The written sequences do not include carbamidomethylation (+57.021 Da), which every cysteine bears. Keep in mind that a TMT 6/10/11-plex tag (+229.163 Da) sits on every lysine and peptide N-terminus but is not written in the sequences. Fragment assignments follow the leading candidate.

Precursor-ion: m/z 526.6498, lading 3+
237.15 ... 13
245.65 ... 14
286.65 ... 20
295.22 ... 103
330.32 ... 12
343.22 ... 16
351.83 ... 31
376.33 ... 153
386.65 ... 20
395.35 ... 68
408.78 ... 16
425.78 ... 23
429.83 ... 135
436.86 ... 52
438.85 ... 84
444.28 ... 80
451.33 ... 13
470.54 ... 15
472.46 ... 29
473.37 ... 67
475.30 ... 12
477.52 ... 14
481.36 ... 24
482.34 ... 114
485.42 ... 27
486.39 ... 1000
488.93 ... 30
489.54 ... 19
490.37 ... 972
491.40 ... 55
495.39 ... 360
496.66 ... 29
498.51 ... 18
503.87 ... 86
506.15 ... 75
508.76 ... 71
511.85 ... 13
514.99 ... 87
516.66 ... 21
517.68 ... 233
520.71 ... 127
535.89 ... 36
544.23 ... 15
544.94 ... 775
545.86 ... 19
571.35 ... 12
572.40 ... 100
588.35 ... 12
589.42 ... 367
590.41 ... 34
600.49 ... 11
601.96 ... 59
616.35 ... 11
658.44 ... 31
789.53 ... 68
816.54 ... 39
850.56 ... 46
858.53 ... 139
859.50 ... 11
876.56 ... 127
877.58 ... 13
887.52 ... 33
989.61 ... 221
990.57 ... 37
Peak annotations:
376.33: y1 +K
490.37: y2 +N
589.42: y3 +V
295.22: y3++
351.83: y4++ +L
517.68: y7++ +LMS
658.44: b4
876.56: b6 +MS
438.85: b6++
989.61: b7 +L
495.39: b7++
544.94: b8++ +V
601.96: b9++ +N
473.37: y2-NH3
572.40: y3-NH3
858.53: b6-H2O
429.83: b6-H2O++
486.39: b7-H2O++
535.89: b8-H2O++
520.71: prec-H2O+++
491.40: y2 M+1
590.41: y3 M+1
877.58: b6 M+1
990.57: b7 M+1
First choice: LN[+0.9840]SLMSLVNK
Chance of being right: 0.65
Runners-up: another sequence or form, 0.35
Neutral mass: 1576.928 Da

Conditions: The material is from Homo sapiens. Recorded for this sample: run type: fraction series; strain: Jurkat; material: cells; health: T-cell acute lymphoblastic leukemia cell line; time: 4 hours; tmt channels: vehicle (DMSO) x3, ALV1 1 µM, ALV2 1 µM; fraction: 13. The enzyme used for digestion was trypsin. MS2 spectra: CID, acquired on Orbitrap Fusion Lumos. MS2 resolution: low (0.5 m/z tolerance).